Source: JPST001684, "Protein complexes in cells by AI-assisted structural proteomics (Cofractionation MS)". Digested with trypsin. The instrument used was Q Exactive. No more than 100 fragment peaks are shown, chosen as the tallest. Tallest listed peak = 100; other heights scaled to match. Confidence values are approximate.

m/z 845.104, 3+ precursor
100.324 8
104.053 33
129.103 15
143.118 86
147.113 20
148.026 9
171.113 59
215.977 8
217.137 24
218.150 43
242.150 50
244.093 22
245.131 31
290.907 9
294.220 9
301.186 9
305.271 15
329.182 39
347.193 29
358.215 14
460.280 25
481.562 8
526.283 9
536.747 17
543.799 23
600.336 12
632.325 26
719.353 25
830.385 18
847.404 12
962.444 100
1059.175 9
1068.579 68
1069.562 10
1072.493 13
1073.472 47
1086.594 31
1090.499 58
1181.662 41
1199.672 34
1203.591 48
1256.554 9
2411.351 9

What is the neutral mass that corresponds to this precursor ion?
A neutral mass of 2532.290 Da follows from (m/z − 1.00728) × 3.

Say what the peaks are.
147.113 [y1], 218.150 [y2], 347.193 [y3], 460.280 [y4], 632.325 [y6], 719.353 [y7], 962.444 [y9], 1090.499 [y10], 1203.591 [y11], 171.113 [b2], 242.150 [b3], 329.182 [b4], 1086.594 [b11], 543.799 [b11²⁺], 1199.672 [b12], 600.336 [b12²⁺], 129.103 [y1-H2O], 830.385 [y8-NH3], 1072.493 [y10-H2O], 1073.472 [y10-NH3], 536.747 [y10-H2O²⁺], 1068.579 [b11-H2O], 1069.562 [b11-NH3], 1181.662 [b12-H2O], 143.118 [a2], 301.186 [a4], 244.093 [internal-QD], 245.131 [internal-PF], 358.215 [internal-PFL], 104.053 [immonium M]

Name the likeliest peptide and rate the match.
GIASNGKPFLTLMLQDQSGDIEAK
Match probability: 99%

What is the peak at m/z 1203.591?
At m/z 1203.591: y11, corresponding to the last 11 residues (LQDQSGDIEAK), charge 1+.